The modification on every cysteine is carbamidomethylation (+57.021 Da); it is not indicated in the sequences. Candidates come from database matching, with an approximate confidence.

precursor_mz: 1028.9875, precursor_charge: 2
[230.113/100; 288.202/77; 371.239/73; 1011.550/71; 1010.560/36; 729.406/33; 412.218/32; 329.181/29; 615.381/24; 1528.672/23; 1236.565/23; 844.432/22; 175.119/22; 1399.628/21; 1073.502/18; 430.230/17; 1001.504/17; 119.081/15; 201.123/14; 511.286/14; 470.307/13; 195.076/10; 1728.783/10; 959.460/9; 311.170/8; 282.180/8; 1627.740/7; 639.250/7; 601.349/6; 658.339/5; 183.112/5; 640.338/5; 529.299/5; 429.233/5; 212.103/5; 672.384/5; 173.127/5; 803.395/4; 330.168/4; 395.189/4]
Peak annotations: [(175.119, "y1 +R"), (371.239, "y3 +PV"), (470.307, "y4 +V"), (601.349, "y5 +M"), (672.384, "y6 +A"), (729.406, "y7 +G"), (844.432, "y8 +N(+0.98)"), (959.460, "y9 +D"), (1073.502, "y10 +N"), (1236.565, "y11 +Y"), (1399.628, "y12 +Y"), (1528.672, "y13 +E"), (1627.740, "y14 +V"), (1728.783, "y15 +T"), (230.113, "b2 +TQ"), (329.181, "b3 +V"), (430.230, "b4 +T"), (529.299, "b5 +V"), (658.339, "b6 +E"), (212.103, "b2-H2O"), (311.170, "b3-H2O"), (412.218, "b4-H2O"), (511.286, "b5-H2O"), (803.395, "b7-H2O"), (173.127, "internal VT-CO"), (183.112, "internal VT-H2O"), (201.123, "internal VT"), (330.168, "internal TVE"), (429.233, "internal VTVE")]
Call: TQVTVEYYNDN(+0.98)GAMVPVR (prob. 0.99)
PTMs: deamidation on N11
Molecular formula: C89H137N23O31S
Theoretical neutral mass: 2055.9572 Da
Mass error: +1.6 ppm
Matched intensity: 66%
Bond coverage: 15 of 17
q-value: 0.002
Order taken from the database: T1-Q2, P16-V17

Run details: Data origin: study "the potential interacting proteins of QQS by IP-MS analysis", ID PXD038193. Sample organism: Arabidopsis thaliana. Conditions of this sample: material: anthers; time: flower stage 12-15; genotype: wild type; extract: anti-FLAG immunoprecipitation. The digestion used trypsin. Note that the data were acquired on LTQ with HCD fragmentation.